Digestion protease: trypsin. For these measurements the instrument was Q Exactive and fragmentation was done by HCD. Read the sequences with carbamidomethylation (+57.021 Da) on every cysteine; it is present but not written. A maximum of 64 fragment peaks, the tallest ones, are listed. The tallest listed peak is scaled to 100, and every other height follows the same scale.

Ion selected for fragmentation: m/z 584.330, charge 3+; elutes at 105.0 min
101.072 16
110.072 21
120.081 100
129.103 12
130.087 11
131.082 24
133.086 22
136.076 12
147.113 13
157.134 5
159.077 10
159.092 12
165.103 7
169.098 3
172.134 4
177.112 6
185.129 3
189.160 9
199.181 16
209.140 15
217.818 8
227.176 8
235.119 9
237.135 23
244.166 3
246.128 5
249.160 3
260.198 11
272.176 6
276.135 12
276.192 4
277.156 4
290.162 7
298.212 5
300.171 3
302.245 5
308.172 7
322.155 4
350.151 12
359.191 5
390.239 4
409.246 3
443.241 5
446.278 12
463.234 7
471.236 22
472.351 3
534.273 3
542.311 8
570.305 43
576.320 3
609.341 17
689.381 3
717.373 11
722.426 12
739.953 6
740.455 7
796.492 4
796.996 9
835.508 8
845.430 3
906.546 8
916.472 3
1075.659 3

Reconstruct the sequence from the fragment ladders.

The 3+ precursor at m/z 584.330 corresponds to a neutral mass of 1749.968 Da.

y ladder (C-terminus first), start = water + proton (19.018):
y1 147.113: +128.095 = K
y2 260.198: +113.085 = L/I
y3 446.278: +186.080 = W
y4 609.341: +163.063 = Y
y5 722.426: +113.085 = L/I
y6 835.508: +113.082 = L/I
y7 906.546: +71.038 = A
From the final y ion to the full peptide (MH+): 844.43 = an open gap

For the b series, read from the N-terminus and start from a proton (1.007):
b2 237.135: +236.128 = perhaps H + V (order unknown)
b3 308.172: +71.037 = A
b4 471.236: +163.064 = Y
b5 570.305: +99.069 = V
b6 717.373: +147.068 = F
b7 845.430: +128.057 = Q
b8 916.472: +71.042 = A

What the steps support is <236.128>AYVFQALLYWLK; they leave the rest open. L is written for L/I.

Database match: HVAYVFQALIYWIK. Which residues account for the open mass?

The gap of 236.128 is HV, calculated 236.127.
Total: 1749.961 Da calculated, 1749.968 Da from the precursor.

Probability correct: 99%
Labelled peaks: imm(Q) 101.072 | imm(H) 110.072 | imm(F) 120.081 | y1-H2O 129.103 | y1-NH3 130.087 | imm(Y) 136.076 | y1 147.113 | internal AL-CO 157.134 | imm(W) 159.092 | internal AL 185.129 | internal LI-CO 199.181 | a2 209.140 | internal LI 227.176 | b2 237.135 | internal IY-CO 249.160 | y2 260.198 | internal WI-CO 272.176 | internal FQ 276.135 | internal IY 277.156 | b3-H2O 290.162 | internal ALI 298.212 | internal WI 300.171 | b3 308.172 | internal YW-CO 322.155 | internal YW 350.151 | b6++ 359.191 | internal LIY 390.239 | a4 443.241 | y3 446.278 | internal IYW 463.234 | b4 471.236 | a5 542.311 | b5 570.305 | internal LIYW 576.320 | y4 609.341 | a6 689.381 | b6 717.373 | y5 722.426 | y6 835.508 | b7 845.430 | y7 906.546 | b8 916.472